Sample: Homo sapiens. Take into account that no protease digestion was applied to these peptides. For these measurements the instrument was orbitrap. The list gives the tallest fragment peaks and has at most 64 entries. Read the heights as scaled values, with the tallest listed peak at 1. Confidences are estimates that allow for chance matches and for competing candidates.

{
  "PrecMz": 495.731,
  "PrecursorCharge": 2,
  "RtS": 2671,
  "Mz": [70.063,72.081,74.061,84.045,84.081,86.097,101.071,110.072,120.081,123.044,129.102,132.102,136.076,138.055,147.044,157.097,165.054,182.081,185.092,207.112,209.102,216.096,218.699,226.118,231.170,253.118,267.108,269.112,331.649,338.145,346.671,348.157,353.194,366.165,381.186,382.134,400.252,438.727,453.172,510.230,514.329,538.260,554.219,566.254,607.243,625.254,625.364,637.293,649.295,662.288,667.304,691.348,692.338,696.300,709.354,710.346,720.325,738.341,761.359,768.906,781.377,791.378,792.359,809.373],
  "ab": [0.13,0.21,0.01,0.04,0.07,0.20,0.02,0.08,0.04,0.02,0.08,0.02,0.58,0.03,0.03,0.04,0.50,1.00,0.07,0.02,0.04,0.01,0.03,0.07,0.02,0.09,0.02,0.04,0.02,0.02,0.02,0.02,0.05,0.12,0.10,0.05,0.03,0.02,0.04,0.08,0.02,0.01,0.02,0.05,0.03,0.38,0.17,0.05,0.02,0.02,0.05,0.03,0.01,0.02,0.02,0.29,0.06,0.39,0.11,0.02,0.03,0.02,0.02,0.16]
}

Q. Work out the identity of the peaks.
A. y1 (182.081), y2 (253.118), b4 (381.186), b5 (510.230), b6 (625.254), b7 (738.341), b8 (809.373), b3-H2O (226.118), b6-H2O (607.243), b7-H2O (720.325), a4 (353.194), a7 (710.346), a8 (781.377), int. AH (209.102), int. HE (267.108), int. AHE (338.145), int. HED (382.134), int. AHED (453.172), immonium T (74.061), immonium E-H2O (84.045), immonium L/I (86.097), immonium H (110.072), immonium Y (136.076)

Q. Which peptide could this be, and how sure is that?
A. ATAHEDLAY
Reliability: 0.99
Other contenders: none

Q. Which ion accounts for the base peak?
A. The peak at m/z 182.081 comes from y1, that is, the last residue (Y), charge 1+.

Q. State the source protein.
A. Amyloid protein-binding protein 2 (APPBP2, Q92624), residues 330 to 338.